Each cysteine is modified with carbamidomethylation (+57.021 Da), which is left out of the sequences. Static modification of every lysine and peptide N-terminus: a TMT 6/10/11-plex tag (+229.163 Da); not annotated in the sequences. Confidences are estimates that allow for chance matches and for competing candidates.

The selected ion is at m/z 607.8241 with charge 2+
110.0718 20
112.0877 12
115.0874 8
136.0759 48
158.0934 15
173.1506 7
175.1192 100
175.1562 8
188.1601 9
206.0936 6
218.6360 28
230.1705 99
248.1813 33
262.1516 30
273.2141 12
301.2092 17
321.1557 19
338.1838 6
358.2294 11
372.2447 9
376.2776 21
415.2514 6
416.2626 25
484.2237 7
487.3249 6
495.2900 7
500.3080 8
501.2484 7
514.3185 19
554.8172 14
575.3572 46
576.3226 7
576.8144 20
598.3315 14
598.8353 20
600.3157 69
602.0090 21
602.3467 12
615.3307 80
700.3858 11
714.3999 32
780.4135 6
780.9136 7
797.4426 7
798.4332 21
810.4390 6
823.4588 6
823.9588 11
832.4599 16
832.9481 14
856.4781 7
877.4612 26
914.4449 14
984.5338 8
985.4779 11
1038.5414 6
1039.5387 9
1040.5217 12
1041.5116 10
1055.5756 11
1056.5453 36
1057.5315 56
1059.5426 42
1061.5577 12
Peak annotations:
- 175.1192: y1 +R
- 338.1838: y2 +Y
- 501.2484: y3 +Y
- 600.3157: y4 +V
- 914.4449: y7 +AQD
- 301.2092: b1 +A
- 372.2447: b2 +A
- 500.3080: b3 +Q
- 615.3307: b4 +D
- 714.3999: b5 +V
- 877.4612: b6 +Y
- 1040.5217: b7 +Y
- 158.0934: y1-NH3
- 321.1557: y2-NH3
- 484.2237: y3-NH3
- 273.2141: a1
- 112.0877: R-NH3 immonium
- 136.0759: Y immonium
- 230.1705: intact tag
Putative peptide: AAQDVYYR (99%)
Elemental formula: C52[13C]4H84N13[15N]O16
Monoisotopic mass: 1213.6294 Da
Error: +3.5 ppm
Share of listed intensity explained: 45%
Cleavages seen: 7 of 7
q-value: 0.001
From protein: Dolichyl-diphosphooligosaccharide--protein glycosyltransferase subunit 1 (Rpn1, P07153)
Location: 285-292
Measured neutral mass: 1213.634 Da
Specificity: one end was not made by the enzyme

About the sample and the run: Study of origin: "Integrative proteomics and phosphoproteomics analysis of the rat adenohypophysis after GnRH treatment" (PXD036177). The biological source of the sample is Rattus norvegicus. Sample details: material: adenohypophysis; multiplexed conditions: negative control and GnRH (gonadorelin) treated. Digestion: trypsin. The fragmentation method was HCD, and the measurements were made on Q Exactive HF.